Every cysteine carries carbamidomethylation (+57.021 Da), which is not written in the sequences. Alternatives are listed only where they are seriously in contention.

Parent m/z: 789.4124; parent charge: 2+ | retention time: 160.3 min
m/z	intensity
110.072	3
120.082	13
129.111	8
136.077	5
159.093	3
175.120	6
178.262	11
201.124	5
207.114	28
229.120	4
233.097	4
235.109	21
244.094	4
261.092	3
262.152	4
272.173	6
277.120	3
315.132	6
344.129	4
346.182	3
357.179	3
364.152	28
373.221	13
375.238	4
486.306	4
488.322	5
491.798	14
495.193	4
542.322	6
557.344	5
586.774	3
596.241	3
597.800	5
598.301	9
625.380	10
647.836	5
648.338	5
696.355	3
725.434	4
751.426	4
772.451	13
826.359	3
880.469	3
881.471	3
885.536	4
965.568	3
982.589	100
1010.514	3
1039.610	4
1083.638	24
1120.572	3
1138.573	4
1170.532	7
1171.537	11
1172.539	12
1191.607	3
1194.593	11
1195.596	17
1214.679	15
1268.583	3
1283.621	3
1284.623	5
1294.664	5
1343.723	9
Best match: SFEMTPIFHLLSR
Estimated confidence: very high
Chemical formula: C73H112N18O19S
Theoretical neutral mass: 1576.8072 Da
Protein match: Probable adenylate cyclase protein (RHE_CH02493, Q2K7B6)
Ion assignments:
110.072	3	Imm-H
120.082	13	Imm-F
129.111	8	?
136.077	5	?
159.093	3	?
175.120	6	y1
178.262	11	?
201.124	5	internal-LS
207.114	28	a2
229.120	4	?
233.097	4	internal-MT
235.109	21	b2
244.094	4	?
261.092	3	internal-EM
262.152	4	y2
272.173	6	?
277.120	3	internal-FE
315.132	6	?
344.129	4	?
346.182	3	?
357.179	3	?
364.152	28	b3
373.221	13	?
375.238	4	y3
486.306	4	?
488.322	5	y4
491.798	14	y8^2+
495.193	4	b4
542.322	6	y9^2+
557.344	5	?
586.774	3	?
596.241	3	b5
597.800	5	?
598.301	9	?
625.380	10	y5
647.836	5	?
648.338	5	?
696.355	3	?
725.434	4	?
751.426	4	?
772.451	13	y6
826.359	3	?
880.469	3	?
881.471	3	?
885.536	4	y7
965.568	3	y8-17
982.589	100	y8
1010.514	3	?
1039.610	4	?
1083.638	24	y9
1120.572	3	?
1138.573	4	?
1170.532	7	?
1171.537	11	?
1172.539	12	?
1191.607	3	?
1194.593	11	?
1195.596	17	?
1214.679	15	y10
1268.583	3	?
1283.621	3	?
1284.623	5	?
1294.664	5	?
1343.723	9	y11

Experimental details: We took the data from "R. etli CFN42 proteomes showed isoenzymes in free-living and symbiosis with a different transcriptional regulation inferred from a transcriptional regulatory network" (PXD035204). The sample was taken from Rhizobium etli CFN 42. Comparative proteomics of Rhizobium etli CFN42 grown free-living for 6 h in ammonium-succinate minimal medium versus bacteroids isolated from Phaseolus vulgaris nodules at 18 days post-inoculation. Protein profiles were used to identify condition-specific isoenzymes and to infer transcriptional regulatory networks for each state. Experimental condition: strain: CFN42; material: bacteroids from root nodules; setting: symbiosis with Phaseolus vulgaris; time: 18 days post-inoculation. The protein sample was treated with trypsin for digestion. Instrument: LTQ (fragmentation by HCD).